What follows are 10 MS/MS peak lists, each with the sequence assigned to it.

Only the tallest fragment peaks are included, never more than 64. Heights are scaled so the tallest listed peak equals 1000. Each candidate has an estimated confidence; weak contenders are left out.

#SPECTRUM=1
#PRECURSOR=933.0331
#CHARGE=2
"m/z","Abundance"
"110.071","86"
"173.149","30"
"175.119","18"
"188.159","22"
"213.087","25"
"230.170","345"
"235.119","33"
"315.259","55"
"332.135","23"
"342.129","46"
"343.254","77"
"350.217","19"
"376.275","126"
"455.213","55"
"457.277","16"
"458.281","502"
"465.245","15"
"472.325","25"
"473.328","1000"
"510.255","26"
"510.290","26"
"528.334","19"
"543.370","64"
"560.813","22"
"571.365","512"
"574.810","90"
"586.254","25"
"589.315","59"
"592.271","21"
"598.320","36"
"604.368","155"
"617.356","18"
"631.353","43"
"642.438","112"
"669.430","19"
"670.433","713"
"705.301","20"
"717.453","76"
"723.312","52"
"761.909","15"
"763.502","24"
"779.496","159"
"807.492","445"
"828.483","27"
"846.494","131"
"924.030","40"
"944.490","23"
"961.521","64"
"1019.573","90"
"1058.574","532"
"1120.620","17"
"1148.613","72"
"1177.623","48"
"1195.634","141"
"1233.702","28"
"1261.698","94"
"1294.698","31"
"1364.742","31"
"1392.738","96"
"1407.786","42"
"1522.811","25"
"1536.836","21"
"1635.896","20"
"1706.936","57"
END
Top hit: [TMT6plex]-IDLVHPDELMPK[TMT6plex] (0.99)
Error: -0.9 ppm | Backbone bonds with an ion: 11 of 11 | Organism: Staphylococcus aureus | Order taken from the database: none
Interpreted peaks:
- y1+, 376.275
- y2+, 473.328
- y3+, 604.368
- y4+, 717.453
- y5+, 846.494
- y6+, 961.521
- y7+, 1058.574
- y8+, 1195.634
- y8++, 598.320
- y9+, 1294.698
- y10+, 1407.786
- y11+, 1522.811
- y11++, 761.909
- b1+, 343.254
- b2+, 458.281
- b3+, 571.365
- b4+, 670.433
- b5+, 807.492
- b7+, 1019.573
- b7++, 510.290
- b8+, 1148.613
- b8++, 574.810
- b9+, 1261.698
- b9++, 631.353
- b10+, 1392.738
- y5-H2O+, 828.483
- y6-NH3+, 944.490
- y8-H2O+, 1177.623
- y8-H2O++, 589.315
- a1+, 315.259
- a3+, 543.370
- a4+, 642.438
- a5+, 779.496
- a8+, 1120.620
- a9+, 1233.702
- a10+, 1364.742
- p-H2O++, 924.030
- internal-PD, 213.087
- internal-HP, 235.119
- internal-PDE, 342.129
- internal-LVH, 350.217
- internal-PDEL, 455.213
- internal-DLVH, 465.245
- internal-PDELM, 586.254
- immonium H, 110.071
- tag ion, 230.170

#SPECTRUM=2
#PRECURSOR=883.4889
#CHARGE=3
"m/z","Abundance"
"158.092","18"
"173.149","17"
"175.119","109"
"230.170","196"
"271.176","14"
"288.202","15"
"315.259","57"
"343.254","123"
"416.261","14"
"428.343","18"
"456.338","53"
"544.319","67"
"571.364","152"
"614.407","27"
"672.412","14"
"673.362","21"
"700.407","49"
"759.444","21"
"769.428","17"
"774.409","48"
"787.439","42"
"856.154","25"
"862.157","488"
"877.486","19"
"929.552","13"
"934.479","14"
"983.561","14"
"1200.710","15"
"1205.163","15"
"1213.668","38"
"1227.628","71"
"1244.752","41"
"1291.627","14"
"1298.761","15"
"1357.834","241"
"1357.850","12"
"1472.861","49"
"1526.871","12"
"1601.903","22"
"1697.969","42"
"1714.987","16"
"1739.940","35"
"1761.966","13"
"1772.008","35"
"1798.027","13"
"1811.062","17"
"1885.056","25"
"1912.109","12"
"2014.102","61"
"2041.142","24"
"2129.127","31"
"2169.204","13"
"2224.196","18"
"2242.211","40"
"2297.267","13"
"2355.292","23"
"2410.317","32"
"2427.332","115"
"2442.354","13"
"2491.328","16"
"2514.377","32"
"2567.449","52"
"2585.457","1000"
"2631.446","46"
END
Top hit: [TMT6plex]-LIDESM[Oxidation]LEDLK[TMT6plex]LTEQQIR (0.99)
Error: -2.2 ppm | Backbone bonds with an ion: 17 of 17 | Organism: Staphylococcus aureus | Order taken from the database: none
Interpreted peaks:
- y1+, 175.119
- y2+, 288.202
- y3+, 416.261
- y4+, 544.319
- y5+, 673.362
- y6+, 774.409
- y8+, 1244.752
- y9+, 1357.834
- y10+, 1472.861
- y11+, 1601.903
- y12+, 1714.987
- b1+, 343.254
- b2+, 456.338
- b3+, 571.364
- b4+, 700.407
- b5+, 787.439
- b6+, 934.479
- b9+, 1291.627
- b11+, 1761.966
- y1-NH3+, 158.092
- y2-NH3+, 271.176
- y12-NH3+, 1697.969
- y13-CH4SO+, 1798.027
- y14-CH4SO+, 1885.056
- y15-CH4SO+, 2014.102
- y16-CH4SO+, 2129.127
- y17-CH4SO+, 2242.211
- b5-H2O+, 769.428
- b7-CH4SO+, 983.561
- b9-CH4SO+, 1227.628
- b12-CH4SO+, 1811.062
- b13-CH4SO+, 1912.109
- b14-CH4SO+, 2041.142
- b15-CH4SO+, 2169.204
- b16-CH4SO+, 2297.267
- a1+, 315.259
- a2+, 428.343
- a4+, 672.412
- a5+, 759.444
- p-CH4SO+++, 862.157
- p-H2O+++, 877.486
- tag ion, 230.170

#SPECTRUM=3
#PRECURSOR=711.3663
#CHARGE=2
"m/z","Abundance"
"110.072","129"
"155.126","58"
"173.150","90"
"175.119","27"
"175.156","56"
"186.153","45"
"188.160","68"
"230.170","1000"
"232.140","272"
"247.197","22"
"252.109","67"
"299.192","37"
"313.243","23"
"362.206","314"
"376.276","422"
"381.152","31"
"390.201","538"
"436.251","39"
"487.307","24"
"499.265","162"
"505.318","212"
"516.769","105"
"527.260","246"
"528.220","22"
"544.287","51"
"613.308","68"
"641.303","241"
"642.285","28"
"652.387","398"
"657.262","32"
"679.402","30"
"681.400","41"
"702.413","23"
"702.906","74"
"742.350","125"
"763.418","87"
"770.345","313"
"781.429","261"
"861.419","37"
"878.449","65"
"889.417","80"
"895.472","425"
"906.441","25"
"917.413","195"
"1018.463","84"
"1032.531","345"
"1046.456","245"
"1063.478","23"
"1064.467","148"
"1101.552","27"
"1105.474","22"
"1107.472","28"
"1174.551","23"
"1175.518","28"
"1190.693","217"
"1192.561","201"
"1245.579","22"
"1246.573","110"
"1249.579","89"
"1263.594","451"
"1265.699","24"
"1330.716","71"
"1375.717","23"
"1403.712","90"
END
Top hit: [TMT6plex]-C[Carbamidomethyl]HNEFEK[TMT6plex] (0.99)
Error: +0.4 ppm | Backbone bonds with an ion: 6 of 6 | Order taken from the database: none
Interpreted peaks:
- y1+, 376.276
- y2+, 505.318
- y3+, 652.387
- y4+, 781.429
- y5+, 895.472
- y6+, 1032.531
- y6++, 516.769
- b1+, 390.201
- b2+, 527.260
- b3+, 641.303
- b4+, 770.345
- b5+, 917.413
- b6+, 1046.456
- y2-H2O+, 487.307
- y4-H2O+, 763.418
- y5-NH3+, 878.449
- a1+, 362.206
- a2+, 499.265
- a3+, 613.308
- a4+, 742.350
- a5+, 889.417
- a6+, 1018.463
- internal-HN, 252.109
- internal-HNE, 381.152
- internal-HNEF, 528.220
- immonium H, 110.072
- tag ion, 230.170

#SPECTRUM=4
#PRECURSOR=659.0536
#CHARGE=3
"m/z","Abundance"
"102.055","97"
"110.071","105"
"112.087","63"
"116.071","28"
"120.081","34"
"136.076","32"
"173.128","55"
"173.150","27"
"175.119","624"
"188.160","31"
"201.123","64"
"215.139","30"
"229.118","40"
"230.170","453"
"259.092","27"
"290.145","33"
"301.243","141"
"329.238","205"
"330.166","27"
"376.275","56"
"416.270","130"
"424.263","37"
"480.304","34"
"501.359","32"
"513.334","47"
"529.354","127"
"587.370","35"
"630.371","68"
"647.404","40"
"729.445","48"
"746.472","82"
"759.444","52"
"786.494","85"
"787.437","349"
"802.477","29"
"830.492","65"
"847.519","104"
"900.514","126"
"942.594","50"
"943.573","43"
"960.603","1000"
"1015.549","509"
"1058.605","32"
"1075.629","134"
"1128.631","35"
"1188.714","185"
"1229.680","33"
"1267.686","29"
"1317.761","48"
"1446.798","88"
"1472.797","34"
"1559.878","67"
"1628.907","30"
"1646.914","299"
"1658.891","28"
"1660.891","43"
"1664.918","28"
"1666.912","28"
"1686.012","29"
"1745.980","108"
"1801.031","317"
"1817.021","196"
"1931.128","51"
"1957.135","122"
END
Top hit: [TMT6plex]-VSLEELDLTVK[TMT6plex]DR (0.99)
Error: -0.7 ppm | Backbone bonds with an ion: 12 of 12 | Order taken from the database: none
Interpreted peaks:
- y1+, 175.119
- y2+, 290.145
- y3+, 647.404
- y4+, 746.472
- y5+, 847.519
- y5++, 424.263
- y6+, 960.603
- y7+, 1075.629
- y8+, 1188.714
- y9+, 1317.761
- y10+, 1446.798
- y11+, 1559.878
- y12+, 1646.914
- b1+, 329.238
- b2+, 416.270
- b3+, 529.354
- b5+, 787.437
- b7+, 1015.549
- b8+, 1128.631
- b9+, 1229.680
- b11+, 1686.012
- b12+, 1801.031
- y3-NH3+, 630.371
- y4-NH3+, 729.445
- y5-NH3+, 830.492
- y6-H2O+, 942.594
- y6-NH3+, 943.573
- y7-NH3+, 1058.605
- y12-H2O+, 1628.907
- a1+, 301.243
- a3+, 501.359
- a5+, 759.444
- internal-SL-CO, 173.128
- internal-SL, 201.123
- internal-LT, 215.139
- internal-LD, 229.118
- internal-EE, 259.092
- internal-SLE, 330.166
- immonium E, 102.055
- immonium R-NH3, 112.087
- tag ion, 230.170

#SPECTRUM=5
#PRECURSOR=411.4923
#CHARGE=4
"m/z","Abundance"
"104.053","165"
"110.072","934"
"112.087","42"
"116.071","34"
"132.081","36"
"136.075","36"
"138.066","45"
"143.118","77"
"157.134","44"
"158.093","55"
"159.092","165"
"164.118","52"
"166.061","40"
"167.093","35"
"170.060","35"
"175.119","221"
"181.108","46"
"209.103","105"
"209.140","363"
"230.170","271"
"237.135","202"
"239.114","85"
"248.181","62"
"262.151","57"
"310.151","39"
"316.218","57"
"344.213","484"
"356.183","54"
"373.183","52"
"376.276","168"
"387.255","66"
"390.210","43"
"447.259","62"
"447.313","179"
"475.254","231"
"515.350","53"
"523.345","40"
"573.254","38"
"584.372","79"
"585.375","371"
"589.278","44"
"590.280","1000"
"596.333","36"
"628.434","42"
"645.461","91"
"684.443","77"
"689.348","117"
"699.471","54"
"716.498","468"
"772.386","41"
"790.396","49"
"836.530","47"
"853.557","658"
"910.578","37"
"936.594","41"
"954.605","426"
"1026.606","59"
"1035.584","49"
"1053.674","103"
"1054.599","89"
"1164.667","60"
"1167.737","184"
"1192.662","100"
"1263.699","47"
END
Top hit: [TMT6plex]-NMDVTHAIK[TMT6plex]R (0.99)
Error: +0.6 ppm | Backbone bonds with an ion: 8 of 9 | Order taken from the database: I8-K9
Interpreted peaks:
- y1+, 175.119
- y3+, 645.461
- y4+, 716.498
- y5+, 853.557
- y6+, 954.605
- y7+, 1053.674
- b1+, 344.213
- b2+, 475.254
- b3+, 590.280
- b4+, 689.348
- b5+, 790.396
- y1-NH3+, 158.093
- y2-NH3+, 515.350
- y3-NH3+, 628.434
- y4-NH3+, 699.471
- y5-NH3+, 836.530
- y6-H2O+, 936.594
- b3-NH3+, 573.254
- b5-H2O+, 772.386
- a1+, 316.218
- a2+, 447.259
- internal-HA-CO, 181.108
- internal-HA, 209.103
- internal-TH, 239.114
- internal-THA, 310.151
- immonium M, 104.053
- immonium H, 110.072
- immonium R-NH3, 112.087
- tag ion, 230.170

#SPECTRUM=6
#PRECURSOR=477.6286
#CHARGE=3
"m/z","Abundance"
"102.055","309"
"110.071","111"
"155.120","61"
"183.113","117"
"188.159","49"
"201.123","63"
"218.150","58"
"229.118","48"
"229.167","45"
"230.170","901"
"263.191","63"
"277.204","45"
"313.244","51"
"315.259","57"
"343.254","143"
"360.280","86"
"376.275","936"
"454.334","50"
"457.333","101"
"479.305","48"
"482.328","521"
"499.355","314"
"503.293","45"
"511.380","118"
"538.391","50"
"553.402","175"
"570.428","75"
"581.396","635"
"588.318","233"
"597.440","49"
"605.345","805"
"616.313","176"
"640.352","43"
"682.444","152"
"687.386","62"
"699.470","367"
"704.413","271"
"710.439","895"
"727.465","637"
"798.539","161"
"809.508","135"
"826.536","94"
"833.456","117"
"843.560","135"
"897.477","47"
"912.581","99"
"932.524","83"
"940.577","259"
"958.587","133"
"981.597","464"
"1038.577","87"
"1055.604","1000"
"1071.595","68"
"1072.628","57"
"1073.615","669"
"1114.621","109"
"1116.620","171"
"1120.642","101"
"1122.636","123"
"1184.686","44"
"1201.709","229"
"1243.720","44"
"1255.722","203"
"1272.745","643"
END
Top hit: [TMT6plex]-LRVEVNDK[TMT6plex] (0.99)
Error: -1.3 ppm | Backbone bonds with an ion: 7 of 7 | Organism: Staphylococcus aureus | Order taken from the database: none
Interpreted peaks:
- y1+, 376.275
- y3+, 605.345
- y4+, 704.413
- y5+, 833.456
- y6+, 932.524
- b1+, 343.254
- b2+, 499.355
- b4+, 727.465
- b5+, 826.536
- b6+, 940.577
- b7+, 1055.604
- y3-NH3+, 588.318
- y4-NH3+, 687.386
- y7-NH3+, 1071.595
- b2-NH3+, 482.328
- b3-NH3+, 581.396
- b4-NH3+, 710.439
- b5-NH3+, 809.508
- b7-NH3+, 1038.577
- a1+, 315.259
- a3+, 570.428
- a4+, 699.470
- a5+, 798.539
- a6+, 912.581
- internal-VE-CO, 201.123
- internal-VE, 229.118
- immonium E, 102.055
- tag ion, 230.170

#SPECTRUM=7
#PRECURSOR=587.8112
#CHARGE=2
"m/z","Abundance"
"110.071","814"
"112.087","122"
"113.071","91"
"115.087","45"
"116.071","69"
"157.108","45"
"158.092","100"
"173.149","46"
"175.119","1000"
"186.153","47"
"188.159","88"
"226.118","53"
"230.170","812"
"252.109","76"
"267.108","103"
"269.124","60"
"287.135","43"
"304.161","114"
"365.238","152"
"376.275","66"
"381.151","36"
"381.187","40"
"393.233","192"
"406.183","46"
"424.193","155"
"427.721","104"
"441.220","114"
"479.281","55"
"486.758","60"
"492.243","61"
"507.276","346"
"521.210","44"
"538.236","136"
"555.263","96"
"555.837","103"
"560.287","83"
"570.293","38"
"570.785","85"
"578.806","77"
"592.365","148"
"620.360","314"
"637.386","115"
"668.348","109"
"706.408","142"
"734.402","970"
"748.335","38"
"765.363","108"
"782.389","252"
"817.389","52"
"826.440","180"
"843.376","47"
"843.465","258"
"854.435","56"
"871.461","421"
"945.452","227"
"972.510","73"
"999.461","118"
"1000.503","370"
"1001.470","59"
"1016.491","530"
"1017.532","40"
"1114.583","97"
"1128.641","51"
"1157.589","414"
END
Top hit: [TMT6plex]-YNLNHER (0.99)
Error: -1.3 ppm | Backbone bonds with an ion: 6 of 6 | Organism: Staphylococcus aureus | Order taken from the database: none
Interpreted peaks:
- y1+, 175.119
- y2+, 304.161
- y3+, 441.220
- y4+, 555.263
- y5+, 668.348
- y6+, 782.389
- b1+, 393.233
- b2+, 507.276
- b3+, 620.360
- b4+, 734.402
- b5+, 871.461
- b6+, 1000.503
- y1-H2O+, 157.108
- y1-NH3+, 158.092
- y2-NH3+, 287.135
- y3-NH3+, 424.193
- y4-NH3+, 538.236
- y6-NH3+, 765.363
- b5-NH3+, 854.435
- b5-NH3++, 427.721
- b6-NH3++, 492.243
- a1+, 365.238
- a2+, 479.281
- a3+, 592.365
- a4+, 706.408
- a5+, 843.465
- a6+, 972.510
- p-H2O++, 578.806
- internal-NH, 252.109
- internal-HE, 267.108
- internal-NHE, 381.151
- immonium H, 110.071
- immonium R-NH3, 112.087
- tag ion, 230.170

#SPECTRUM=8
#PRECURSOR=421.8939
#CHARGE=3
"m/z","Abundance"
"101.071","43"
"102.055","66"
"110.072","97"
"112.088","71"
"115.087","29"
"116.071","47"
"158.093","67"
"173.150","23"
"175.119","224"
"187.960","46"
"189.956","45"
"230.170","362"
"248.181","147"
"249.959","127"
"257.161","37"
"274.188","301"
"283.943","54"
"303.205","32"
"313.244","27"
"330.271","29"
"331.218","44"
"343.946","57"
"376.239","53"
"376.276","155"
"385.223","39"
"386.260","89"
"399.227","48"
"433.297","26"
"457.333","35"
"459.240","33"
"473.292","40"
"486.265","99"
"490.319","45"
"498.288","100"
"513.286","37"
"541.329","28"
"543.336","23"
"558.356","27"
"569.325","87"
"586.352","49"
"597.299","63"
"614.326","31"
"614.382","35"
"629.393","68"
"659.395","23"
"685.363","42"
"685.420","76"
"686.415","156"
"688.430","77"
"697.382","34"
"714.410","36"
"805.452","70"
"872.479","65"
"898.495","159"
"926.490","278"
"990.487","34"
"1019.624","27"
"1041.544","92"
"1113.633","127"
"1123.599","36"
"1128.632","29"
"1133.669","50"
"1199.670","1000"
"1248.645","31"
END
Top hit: [TMT6plex]-ERAQM[Oxidation]EVR (0.98)
Error: -0.4 ppm | Backbone bonds with an ion: 4 of 7 | Organism: Staphylococcus aureus | Order taken from the database: E1-A3, M5-E6
Interpreted peaks:
- y1+, 175.119
- y2+, 274.188
- b3+, 586.352
- b4+, 714.410
- b6+, 990.487
- y1-NH3+, 158.093
- y2-NH3+, 257.161
- y3-H2O+, 385.223
- y4-CH4SO+, 486.265
- y5-CH4SO+, 614.326
- y6-CH4SO+, 685.363
- b2-NH3+, 498.288
- b3-NH3+, 569.325
- b4-NH3+, 697.382
- b6-CH4SO+, 926.490
- a1+, 331.218
- a3+, 558.356
- a4+, 686.415
- immonium Q, 101.071
- immonium E, 102.055
- immonium R-NH3, 112.088
- tag ion, 230.170

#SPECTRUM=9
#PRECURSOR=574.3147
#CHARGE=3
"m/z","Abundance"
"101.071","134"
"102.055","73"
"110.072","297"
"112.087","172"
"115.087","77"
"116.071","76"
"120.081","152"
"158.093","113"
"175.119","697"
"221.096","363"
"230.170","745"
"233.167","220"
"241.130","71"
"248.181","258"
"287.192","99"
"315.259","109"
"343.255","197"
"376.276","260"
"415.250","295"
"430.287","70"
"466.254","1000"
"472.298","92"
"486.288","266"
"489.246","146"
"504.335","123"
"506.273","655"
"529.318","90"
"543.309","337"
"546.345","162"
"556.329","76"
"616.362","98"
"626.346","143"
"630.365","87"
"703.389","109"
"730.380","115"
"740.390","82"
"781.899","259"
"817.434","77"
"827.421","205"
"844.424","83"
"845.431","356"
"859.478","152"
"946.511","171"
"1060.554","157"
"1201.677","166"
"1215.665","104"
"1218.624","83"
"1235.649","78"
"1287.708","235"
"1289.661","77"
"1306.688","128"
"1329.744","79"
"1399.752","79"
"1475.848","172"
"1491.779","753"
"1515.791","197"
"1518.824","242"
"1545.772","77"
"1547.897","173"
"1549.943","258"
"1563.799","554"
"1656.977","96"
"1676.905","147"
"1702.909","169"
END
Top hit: [TMT6plex]-GQAGTNSITRPSFR (0.99)
Error: +0.2 ppm | Backbone bonds with an ion: 8 of 13 | Order taken from the database: T5-S7, I8-R10, P11-S12
Interpreted peaks:
- y1+, 175.119
- y4+, 506.273
- y11+, 1235.649
- y12+, 1306.688
- b1+, 287.192
- b2+, 415.250
- b3+, 486.288
- b4+, 543.309
- b7+, 845.431
- b10+, 1215.665
- b12+, 1399.752
- y1-NH3+, 158.093
- y4-NH3+, 489.246
- y7-NH3+, 859.478
- y8-NH3+, 946.511
- y9-NH3+, 1060.554
- y11-NH3+, 1218.624
- y12-NH3+, 1289.661
- b5-H2O+, 626.346
- b6-H2O+, 740.390
- b7-H2O+, 827.421
- a7+, 817.434
- immonium Q, 101.071
- immonium R-NH3, 112.087
- immonium F, 120.081
- tag ion, 230.170

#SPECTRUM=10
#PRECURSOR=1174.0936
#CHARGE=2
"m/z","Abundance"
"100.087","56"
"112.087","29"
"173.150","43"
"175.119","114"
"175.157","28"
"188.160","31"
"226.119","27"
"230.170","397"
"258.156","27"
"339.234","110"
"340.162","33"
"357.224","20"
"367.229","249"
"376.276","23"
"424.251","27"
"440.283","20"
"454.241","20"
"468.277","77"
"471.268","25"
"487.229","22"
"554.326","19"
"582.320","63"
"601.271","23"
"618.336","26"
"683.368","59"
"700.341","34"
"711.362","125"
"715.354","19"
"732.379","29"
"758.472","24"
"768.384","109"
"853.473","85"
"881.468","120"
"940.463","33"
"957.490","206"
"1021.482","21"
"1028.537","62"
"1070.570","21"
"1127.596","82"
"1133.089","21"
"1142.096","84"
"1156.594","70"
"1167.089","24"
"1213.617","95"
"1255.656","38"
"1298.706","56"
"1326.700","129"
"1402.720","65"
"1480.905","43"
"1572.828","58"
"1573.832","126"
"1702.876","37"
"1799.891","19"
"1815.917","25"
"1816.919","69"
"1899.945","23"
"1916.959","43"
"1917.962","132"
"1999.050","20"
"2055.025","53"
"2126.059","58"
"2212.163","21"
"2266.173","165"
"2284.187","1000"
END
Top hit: [TMT6plex]-HTNEGIFQGLPQNFNVM[Oxidation]R (0.99)
Error: -0.7 ppm | Backbone bonds with an ion: 11 of 17 | Order taken from the database: P11-M17
Interpreted peaks:
- y1+, 175.119
- y8+, 1021.482
- y16++, 940.463
- b1+, 367.229
- b2+, 468.277
- b3+, 582.320
- b4+, 711.362
- b5+, 768.384
- b6+, 881.468
- b7+, 1028.537
- b8+, 1156.594
- b9+, 1213.617
- b10+, 1326.700
- y2-CH4SO+, 258.156
- y3-CH4SO+, 357.224
- y4-CH4SO+, 471.268
- y5-CH4SO+, 618.336
- y6-CH4SO+, 732.379
- y8-CH4SO+, 957.490
- y9-CH4SO+, 1070.570
- y10-CH4SO+, 1127.596
- y11-CH4SO+, 1255.656
- y12-CH4SO+, 1402.720
- y14-CH4SO+, 1572.828
- y16-CH4SO+, 1815.917
- y17-CH4SO+, 1916.959
- a1+, 339.234
- a2+, 440.283
- a3+, 554.326
- a4+, 683.368
- a6+, 853.473
- a10+, 1298.706
- p-CH4SO++, 1142.096
- internal-PQN, 340.162
- internal-PQNF, 487.229
- internal-PQNFN, 601.271
- internal-PQNFNV, 700.341
- immonium R-NH3, 112.087
- tag ion, 230.170

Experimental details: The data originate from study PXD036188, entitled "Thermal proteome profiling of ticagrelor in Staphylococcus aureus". In terms of species, the sample is from Staphylococcus aureus. Two-dimensional thermal proteome profiling (temperature and ticagrelor concentration) was used to find proteins whose stability or abundance changes when Staphylococcus aureus lysate or live cells are exposed to the antiplatelet drug ticagrelor. This was part of a study of drug combinations in Gram-positive bacteria, where ticagrelor synergised with cationic antibiotics. Proteins were digested with trypsin. Spectrometer: Q Exactive.